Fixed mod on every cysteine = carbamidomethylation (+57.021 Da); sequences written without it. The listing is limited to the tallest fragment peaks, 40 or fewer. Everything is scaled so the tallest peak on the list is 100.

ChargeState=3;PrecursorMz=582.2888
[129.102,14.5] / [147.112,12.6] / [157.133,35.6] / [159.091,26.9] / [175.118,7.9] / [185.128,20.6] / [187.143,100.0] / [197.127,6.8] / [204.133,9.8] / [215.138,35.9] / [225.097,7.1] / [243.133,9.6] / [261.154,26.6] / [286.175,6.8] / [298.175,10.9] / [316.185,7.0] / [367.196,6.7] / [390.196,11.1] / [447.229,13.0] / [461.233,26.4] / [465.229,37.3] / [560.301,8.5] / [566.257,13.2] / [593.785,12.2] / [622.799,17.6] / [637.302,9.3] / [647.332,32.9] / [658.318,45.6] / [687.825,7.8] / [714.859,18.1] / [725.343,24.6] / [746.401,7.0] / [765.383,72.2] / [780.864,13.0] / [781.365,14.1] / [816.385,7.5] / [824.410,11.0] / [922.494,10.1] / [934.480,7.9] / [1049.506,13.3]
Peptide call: LAWTSHDSTVSVAEGGK, 0.99
Modified residues: none; Calculated mass: 1743.8428 Da; Mass error: +1.0 ppm; Matched intensity: 42%; Backbone bonds with an ion: 15 of 16; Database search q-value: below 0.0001; From protein: Actin-related protein 2/3 complex subunit (ARPC1B, A0A671U5M1); Protein positions: 226-242; Taxon: Sparus aurata; Order taken from the database: S8-T9
Interpreted peaks:
* 129.102 = y1-H2O
* 147.112 = y1
* 157.133 = a2
* 159.091 = W immonium
* 185.128 = b2
* 204.133 = y2
* 261.154 = y3
* 286.175 = int. VSV
* 390.196 = y4
* 461.233 = y5
* 560.301 = y6
* 593.785 = y12(2+)
* 637.302 = y13(2+)
* 647.332 = y7
* 687.825 = y14(2+)
* 746.401 = y8
* 780.864 = y15(2+)
* 781.365 = y15(2+) iso1
* 816.385 = y16(2+)
* 934.480 = y10
* 1049.506 = y11

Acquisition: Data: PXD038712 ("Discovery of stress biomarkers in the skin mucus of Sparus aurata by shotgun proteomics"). The sample material stems from Sparus aurata. Sample conditions: material: skin mucus; treatment: hypoxia. Digested with trypsin. Instrument: Q Exactive.